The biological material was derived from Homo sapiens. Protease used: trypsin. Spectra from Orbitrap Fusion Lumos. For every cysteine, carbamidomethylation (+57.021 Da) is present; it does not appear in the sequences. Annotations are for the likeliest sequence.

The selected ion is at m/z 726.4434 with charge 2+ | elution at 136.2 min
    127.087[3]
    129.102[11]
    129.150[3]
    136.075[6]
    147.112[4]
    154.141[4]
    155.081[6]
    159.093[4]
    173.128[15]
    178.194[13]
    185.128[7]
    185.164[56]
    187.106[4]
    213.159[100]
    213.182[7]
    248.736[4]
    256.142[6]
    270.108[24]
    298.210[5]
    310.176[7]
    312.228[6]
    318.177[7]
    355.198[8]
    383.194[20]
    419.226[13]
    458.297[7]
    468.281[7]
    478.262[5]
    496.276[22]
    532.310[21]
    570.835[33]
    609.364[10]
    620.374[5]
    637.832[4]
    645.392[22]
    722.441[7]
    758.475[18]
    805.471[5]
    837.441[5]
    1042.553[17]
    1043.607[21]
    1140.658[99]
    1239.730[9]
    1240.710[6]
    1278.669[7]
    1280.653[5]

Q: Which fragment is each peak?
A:
int. PG-CO	127.087
y1-H2O	129.102
y1	147.112
int. PG	155.081
a2	185.164
b2	213.159
int. PGD	270.108
b3	312.228
y3	318.177
int. PGDL	383.194
y4	419.226
int. PGDLL	496.276
y5	532.310
y11++	570.835
int. PGDLLI	609.364
y12++	620.374
y6	645.392
y7	758.475
y10	1043.607
y11	1140.658
y12	1239.730

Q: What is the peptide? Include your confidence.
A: VLVPGDLLILTGNK (confidence 99%)

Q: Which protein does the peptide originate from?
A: Probable cation-transporting ATPase 13A4 (ATP13A4, Q4VNC1), residues 279 to 292.

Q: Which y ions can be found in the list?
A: y1, y3, y4, y5, y6, y7, y10, y11 and y12.

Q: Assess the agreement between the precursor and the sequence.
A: The computed m/z is 726.4452; the error is therefore -2.5 ppm.

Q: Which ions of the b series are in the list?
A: b2 and b3.